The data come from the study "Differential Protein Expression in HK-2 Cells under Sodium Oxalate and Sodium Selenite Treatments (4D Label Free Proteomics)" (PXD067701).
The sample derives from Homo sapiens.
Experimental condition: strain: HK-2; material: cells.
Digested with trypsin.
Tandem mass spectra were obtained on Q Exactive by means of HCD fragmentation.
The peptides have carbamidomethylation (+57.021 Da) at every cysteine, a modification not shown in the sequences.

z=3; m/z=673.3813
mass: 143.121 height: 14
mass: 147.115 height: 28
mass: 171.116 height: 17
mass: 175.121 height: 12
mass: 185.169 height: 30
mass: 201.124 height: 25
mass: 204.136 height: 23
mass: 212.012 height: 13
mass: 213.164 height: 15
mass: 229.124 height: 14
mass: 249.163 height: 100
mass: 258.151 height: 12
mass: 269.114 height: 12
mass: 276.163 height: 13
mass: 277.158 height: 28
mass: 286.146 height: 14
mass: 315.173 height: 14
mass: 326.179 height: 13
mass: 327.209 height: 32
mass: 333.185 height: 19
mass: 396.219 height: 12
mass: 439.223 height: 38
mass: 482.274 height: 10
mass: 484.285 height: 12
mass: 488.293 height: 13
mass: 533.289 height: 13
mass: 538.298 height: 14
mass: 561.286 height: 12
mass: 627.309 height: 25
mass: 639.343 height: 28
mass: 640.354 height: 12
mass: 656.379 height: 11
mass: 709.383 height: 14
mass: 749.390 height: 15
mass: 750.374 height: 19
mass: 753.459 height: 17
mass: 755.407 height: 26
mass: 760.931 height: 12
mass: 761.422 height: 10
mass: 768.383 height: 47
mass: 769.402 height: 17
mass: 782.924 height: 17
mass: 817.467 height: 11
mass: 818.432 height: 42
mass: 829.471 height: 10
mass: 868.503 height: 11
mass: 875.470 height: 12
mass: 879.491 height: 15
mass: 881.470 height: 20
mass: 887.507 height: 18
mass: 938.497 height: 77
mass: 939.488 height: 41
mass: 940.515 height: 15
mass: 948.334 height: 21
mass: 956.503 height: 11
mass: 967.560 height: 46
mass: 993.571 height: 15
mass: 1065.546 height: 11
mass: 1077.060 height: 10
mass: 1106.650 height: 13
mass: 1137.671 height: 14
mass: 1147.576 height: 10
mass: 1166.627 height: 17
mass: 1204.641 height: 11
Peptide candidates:
1. VLKPLDSVDLGLETVYEK (confidence 0.99)
Modifications: none
Molecular formula: C92H152N20O30
Mass error: +11.8 ppm
Matched intensity: 38%
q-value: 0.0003
Protein: Mitochondrial ubiquitin ligase activator of NFKB 1 (MUL1, Q969V5)
Position in protein: 141-158
Taxon: Homo sapiens
Measured neutral mass: 2017.122 Da
Fragment matches:
| m/z | ion |
|---|---|
| 147.115 | y1 |
| 276.163 | y2 |
| 439.223 | y3 |
| 538.298 | y4 |
| 639.343 | y5 |
| 768.383 | y6 |
| 881.470 | y7 |
| 938.497 | y8 |
| 1166.627 | y10 |
| 213.164 | b2 |
| 753.459 | b7 |
| 967.560 | b9 |
| 484.285 | b9(2+) |
| 1137.671 | b11 |
| 258.151 | y2-18 |
| 750.374 | y6-18 |
| 185.169 | a2 |
| 286.146 | internal DLG |
| 627.309 | internal PLDSVD |